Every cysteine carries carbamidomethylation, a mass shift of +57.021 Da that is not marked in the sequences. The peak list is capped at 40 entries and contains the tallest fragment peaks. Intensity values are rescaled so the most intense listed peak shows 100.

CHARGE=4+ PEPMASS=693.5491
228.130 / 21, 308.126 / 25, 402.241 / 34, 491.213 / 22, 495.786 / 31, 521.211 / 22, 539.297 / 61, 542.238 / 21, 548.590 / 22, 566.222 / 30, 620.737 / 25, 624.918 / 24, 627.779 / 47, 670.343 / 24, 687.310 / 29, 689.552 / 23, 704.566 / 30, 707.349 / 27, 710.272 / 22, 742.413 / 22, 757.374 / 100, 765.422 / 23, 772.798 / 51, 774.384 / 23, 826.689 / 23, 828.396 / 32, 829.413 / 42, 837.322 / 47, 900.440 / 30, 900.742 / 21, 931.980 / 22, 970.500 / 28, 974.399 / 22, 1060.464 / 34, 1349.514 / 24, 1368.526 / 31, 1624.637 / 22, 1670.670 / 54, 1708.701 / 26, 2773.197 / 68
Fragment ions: y3 = 402.241; y4 = 539.297; y5 = 670.343; y6 = 757.374; y9 = 970.500; b13 = 1670.670; b15³⁺ = 624.918
Proposed peptide: FFGCRDCADHFEQMAAASMHQVR (confidence 90%)
Precursor mass error: +1.9 ppm
Explained intensity: 25%
Bonds covered: 7 of 22
Source protein: Sulfhydryl oxidase 1 (Qsox1, Q8BND5)
Position in protein: 449-471
Species: Mus musculus
Measured neutral mass: 2770.167 Da
Cleavage: one end was not made by the enzyme
Residues whose order the peaks leave open: F1-Q13, Q21-R23

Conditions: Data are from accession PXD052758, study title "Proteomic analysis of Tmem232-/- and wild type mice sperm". The sample analysed here came from Mus musculus. Sample conditions: material: sperm from caudal epididymis; time: 8 weeks old; multiplexed genotypes: Tmem232 knockout and wild type. Digestion: trypsin. The instrument used was timsTOF Pro. Multiply charged fragments may be listed at their singly charged m/z, since the data were charge-deconvoluted.